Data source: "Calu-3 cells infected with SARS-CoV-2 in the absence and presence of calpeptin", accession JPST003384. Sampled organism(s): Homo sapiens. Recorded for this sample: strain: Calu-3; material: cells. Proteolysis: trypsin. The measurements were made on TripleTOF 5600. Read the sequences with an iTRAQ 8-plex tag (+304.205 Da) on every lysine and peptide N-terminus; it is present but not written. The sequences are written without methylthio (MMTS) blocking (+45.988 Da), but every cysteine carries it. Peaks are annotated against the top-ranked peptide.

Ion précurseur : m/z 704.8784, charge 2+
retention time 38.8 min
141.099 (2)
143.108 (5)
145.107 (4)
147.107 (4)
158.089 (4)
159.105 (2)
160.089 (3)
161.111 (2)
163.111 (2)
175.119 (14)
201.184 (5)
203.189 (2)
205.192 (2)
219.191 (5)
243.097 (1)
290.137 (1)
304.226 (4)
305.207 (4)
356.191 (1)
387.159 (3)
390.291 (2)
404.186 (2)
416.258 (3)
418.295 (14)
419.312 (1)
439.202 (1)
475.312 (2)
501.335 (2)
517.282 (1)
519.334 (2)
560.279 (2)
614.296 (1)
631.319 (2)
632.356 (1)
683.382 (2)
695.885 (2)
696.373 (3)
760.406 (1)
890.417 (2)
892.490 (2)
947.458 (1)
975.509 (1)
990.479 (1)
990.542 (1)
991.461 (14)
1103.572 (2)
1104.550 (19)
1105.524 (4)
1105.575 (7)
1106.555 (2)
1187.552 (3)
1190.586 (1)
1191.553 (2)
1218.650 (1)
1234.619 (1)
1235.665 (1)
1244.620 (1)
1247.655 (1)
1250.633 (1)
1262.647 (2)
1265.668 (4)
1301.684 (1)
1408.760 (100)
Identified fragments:
  175.119 y1+
  404.186 y3+
  517.282 y4+
  631.319 y5+
  890.417 y7+
  991.461 y8+
  418.295 b1+
  519.334 b2+
  892.490 b5+
  1234.619 b8+
  158.089 y1-NH3+
  387.159 y3-NH3+
  614.296 y5-NH3+
  501.335 b2-H2O+
  695.885 precursor-H2O++
  696.373 precursor-NH3++
  1408.760 precursor+
  356.191 QNL internal
Best match: ITMQNLNDR
How sure: 50%
Also possible: LTMQNLNDR [50%]